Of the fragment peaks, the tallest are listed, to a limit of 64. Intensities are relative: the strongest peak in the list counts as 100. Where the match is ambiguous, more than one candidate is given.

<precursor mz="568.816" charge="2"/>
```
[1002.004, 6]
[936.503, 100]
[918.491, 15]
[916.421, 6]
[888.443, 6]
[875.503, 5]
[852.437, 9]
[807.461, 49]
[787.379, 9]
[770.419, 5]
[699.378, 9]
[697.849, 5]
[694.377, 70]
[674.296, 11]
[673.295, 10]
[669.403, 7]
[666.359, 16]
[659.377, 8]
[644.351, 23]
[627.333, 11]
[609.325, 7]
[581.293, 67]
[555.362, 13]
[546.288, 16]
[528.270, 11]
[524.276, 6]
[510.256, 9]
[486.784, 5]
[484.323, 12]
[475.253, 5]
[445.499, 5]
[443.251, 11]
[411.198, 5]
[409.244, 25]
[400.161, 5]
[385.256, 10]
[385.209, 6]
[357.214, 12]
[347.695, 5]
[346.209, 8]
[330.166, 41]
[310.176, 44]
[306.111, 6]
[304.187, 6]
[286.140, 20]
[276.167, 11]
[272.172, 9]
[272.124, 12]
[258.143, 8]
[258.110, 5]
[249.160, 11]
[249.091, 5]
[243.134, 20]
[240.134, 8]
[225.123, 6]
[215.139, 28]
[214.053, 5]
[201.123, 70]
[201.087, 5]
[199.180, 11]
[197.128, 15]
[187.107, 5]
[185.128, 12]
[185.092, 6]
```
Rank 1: SIELLGDVYK
Certainty: firm
Modifications: none
Cleavages seen: 7 of 9
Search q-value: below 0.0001
Fragment ions:
  201.123 b2
  215.139 int(IE-CO)
  225.123 int(IE-H2O)
  243.134 int(IE)
  272.124 int(GDV)
  286.140 int(LGD)
  310.176 y2
  330.166 b3
  347.695 y6++
  385.209 int(LGDV)
  409.244 y3
  443.251 b4
  524.276 y4
  581.293 y5
  694.377 y6
  807.461 y7
  918.491 y8-H2O
  936.503 y8

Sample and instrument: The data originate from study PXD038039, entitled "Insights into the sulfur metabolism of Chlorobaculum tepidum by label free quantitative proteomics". Sample organism: Chlorobaculum tepidum TLS. Recorded for this sample: material: whole cell lysate; time: 40 hours post incubation. Proteolytic enzyme: trypsin. Fragmentation was carried out by HCD.